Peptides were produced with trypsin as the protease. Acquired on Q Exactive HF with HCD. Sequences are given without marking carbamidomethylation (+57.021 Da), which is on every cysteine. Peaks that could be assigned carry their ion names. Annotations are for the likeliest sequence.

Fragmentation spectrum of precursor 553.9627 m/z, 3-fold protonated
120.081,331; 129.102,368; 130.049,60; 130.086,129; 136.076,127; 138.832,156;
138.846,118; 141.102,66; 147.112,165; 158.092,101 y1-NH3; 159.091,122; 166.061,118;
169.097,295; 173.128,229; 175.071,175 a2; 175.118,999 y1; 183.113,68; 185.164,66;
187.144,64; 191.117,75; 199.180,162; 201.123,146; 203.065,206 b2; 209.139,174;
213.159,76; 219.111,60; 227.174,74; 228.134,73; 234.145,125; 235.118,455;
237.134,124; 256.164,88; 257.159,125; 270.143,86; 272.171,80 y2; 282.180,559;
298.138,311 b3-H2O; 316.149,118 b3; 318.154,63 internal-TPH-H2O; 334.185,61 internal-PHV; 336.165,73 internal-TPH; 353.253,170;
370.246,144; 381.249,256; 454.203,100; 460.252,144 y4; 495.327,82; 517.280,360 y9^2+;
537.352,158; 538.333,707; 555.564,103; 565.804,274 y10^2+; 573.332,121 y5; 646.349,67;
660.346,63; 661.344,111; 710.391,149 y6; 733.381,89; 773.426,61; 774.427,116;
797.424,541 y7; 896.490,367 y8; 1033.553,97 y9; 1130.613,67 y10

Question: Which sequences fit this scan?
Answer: {"DSLITPHVSHLSTPR": "99%"}

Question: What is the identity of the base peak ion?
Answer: m/z 175.118 is assigned as y1, that is, the last residue (R), charge 1+.

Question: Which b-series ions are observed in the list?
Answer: b2 and b3.